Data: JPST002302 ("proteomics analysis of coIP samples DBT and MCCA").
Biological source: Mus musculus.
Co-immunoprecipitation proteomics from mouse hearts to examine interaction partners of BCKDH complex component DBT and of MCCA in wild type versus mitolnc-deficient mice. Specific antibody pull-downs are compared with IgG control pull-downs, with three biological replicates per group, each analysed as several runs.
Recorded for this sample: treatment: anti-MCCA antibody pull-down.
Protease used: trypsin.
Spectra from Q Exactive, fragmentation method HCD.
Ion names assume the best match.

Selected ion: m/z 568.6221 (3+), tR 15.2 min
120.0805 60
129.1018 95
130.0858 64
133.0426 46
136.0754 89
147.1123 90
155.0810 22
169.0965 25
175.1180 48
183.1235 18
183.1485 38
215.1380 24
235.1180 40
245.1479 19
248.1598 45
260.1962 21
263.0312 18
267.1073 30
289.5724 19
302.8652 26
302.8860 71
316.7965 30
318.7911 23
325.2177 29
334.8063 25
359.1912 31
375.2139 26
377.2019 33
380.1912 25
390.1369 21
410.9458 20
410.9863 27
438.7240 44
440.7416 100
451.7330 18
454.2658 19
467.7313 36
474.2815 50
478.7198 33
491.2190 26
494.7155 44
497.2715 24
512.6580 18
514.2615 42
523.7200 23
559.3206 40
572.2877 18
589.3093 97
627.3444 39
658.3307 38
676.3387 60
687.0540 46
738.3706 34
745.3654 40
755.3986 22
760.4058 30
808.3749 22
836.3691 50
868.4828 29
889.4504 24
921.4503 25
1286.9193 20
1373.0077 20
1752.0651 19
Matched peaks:
y1 147.1123
y2 248.1598
y3 377.2019
y4 514.2615
y5 627.3444
y6 755.3986
y7 868.4828
b3 375.2139
b4 474.2815
b5 589.3093
b6 676.3387
b7 836.3691
y1-H2O 129.1018
y1-NH3 130.0858
y3-H2O 359.1912
y6-NH3 738.3706
b6-H2O 658.3307
a7 808.3749
LHE internal 380.1912
F immonium 120.0805
C(cam) immonium 133.0426
Potential peptides:
#1 RAFVDSC(+57.02)LQLHETK: confident
Modifications: carbamidomethylation on C7 | Monoisotopic mass: 1702.8461 Da | Precursor mass error: -0.9 ppm | Explained intensity: 42% | Bond coverage: 11 of 13 | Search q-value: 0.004 | Protein: Long-chain specific acyl-CoA dehydrogenase, mitochondrial (Acadl, P51174) | Taxon: Mus musculus | Measured neutral mass: 1702.844 Da | Termini: one end was not made by the enzyme